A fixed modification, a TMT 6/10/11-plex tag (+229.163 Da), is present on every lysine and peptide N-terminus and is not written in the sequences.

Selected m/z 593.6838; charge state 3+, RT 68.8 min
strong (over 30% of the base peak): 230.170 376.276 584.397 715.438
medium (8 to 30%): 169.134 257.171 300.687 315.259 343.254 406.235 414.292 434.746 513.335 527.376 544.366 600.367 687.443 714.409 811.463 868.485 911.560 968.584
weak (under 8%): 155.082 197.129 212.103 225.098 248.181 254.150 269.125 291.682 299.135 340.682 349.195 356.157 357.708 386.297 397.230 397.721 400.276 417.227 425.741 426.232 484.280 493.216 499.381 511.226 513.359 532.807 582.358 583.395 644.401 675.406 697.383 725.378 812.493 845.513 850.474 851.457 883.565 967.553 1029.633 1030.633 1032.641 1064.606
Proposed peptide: IALGMPVGPNSHK
Chance of being right: 0.99
PTMs: only the fixed ones | Elemental formula: C74[13C]8H137N19[15N]2O20S | Monoisotopic mass: 1778.0279 Da | Precursor error: +1.0 ppm | Explained intensity: 92% | Bonds covered: 12 of 12 | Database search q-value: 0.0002 | From protein: LD45152p (Sf3b2, Q9VQK7) | Residues: 465-477 | Organism: Drosophila melanogaster | Observed mass: 1778.030 Da | Order taken from the database: none
Peak labels:
155.08 → int(GP)
169.13 → int(PV-CO)
197.13 → int(PV)
212.10 → int(PN)
225.10 → int(SH)
230.17 → cleaved tag
254.15 → int(PVG)
257.17 → y2++
269.13 → int(GPN)
291.68 → y3-H2O++
299.14 → int(PNS)
300.69 → y3++
315.26 → a1
343.25 → b1
349.20 → y4-NH3++
356.16 → int(GPNS)
357.71 → y4++
376.28 → y1
386.30 → a2
397.23 → y5-H2O++
397.72 → y5-NH3++
406.24 → y5++
414.29 → b2
425.74 → y6-H2O++
426.23 → y6-NH3++
434.75 → y6++
484.28 → y7++
499.38 → a3
513.34 → y2
527.38 → b3
532.81 → y8++
582.36 → y3-H2O
584.40 → b4
600.37 → y3
687.44 → a5
697.38 → y4-NH3
714.41 → y4
715.44 → b5
811.46 → y5
812.49 → b6
850.47 → y6-H2O
851.46 → y6-NH3
868.49 → y6
883.57 → a7
911.56 → b7
967.55 → y7
968.58 → b8
1064.61 → y8

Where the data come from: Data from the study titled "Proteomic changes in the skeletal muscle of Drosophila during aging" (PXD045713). Sample source (organism): Drosophila melanogaster. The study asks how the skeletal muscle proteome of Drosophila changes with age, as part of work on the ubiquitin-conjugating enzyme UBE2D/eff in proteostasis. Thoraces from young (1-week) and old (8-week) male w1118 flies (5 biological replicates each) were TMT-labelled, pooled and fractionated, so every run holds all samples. Digest: trypsin. Note that the data were acquired on Orbitrap Fusion with HCD fragmentation.